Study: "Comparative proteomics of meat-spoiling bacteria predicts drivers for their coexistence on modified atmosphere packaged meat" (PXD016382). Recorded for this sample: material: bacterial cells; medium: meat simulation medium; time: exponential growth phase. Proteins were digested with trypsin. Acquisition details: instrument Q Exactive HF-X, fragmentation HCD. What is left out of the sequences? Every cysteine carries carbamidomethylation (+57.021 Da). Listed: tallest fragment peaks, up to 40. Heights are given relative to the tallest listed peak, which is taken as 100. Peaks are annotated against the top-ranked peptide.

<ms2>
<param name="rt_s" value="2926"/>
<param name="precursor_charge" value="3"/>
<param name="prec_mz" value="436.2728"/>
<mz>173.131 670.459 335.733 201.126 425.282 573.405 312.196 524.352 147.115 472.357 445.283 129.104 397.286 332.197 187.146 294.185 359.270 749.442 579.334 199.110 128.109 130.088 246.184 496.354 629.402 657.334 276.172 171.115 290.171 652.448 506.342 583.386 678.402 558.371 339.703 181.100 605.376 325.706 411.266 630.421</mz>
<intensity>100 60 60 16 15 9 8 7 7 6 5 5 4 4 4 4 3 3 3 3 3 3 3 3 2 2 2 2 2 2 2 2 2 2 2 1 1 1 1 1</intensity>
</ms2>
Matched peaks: 147.12 y1 +K | 332.20 y4 +GGA | 445.28 y5 +L | 558.37 y6 +I | 629.40 y7 +A | 605.38 y12++ | 579.33 b5 | 290.17 b5++ | 678.40 b6 +V | 339.70 b6++ | 749.44 b7 +A | 129.10 y1-H2O | 130.09 y1-NH3 | 201.13 y2-NH3
Peptide: PDRPLVAILGGAK (highly likely)
Chemical formula: C59H103N17O16 | Intensity explained: 16% | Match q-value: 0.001 | Precursor neutral mass: 1305.797 Da | Stretches of unproven order: D2-L5, G10-A12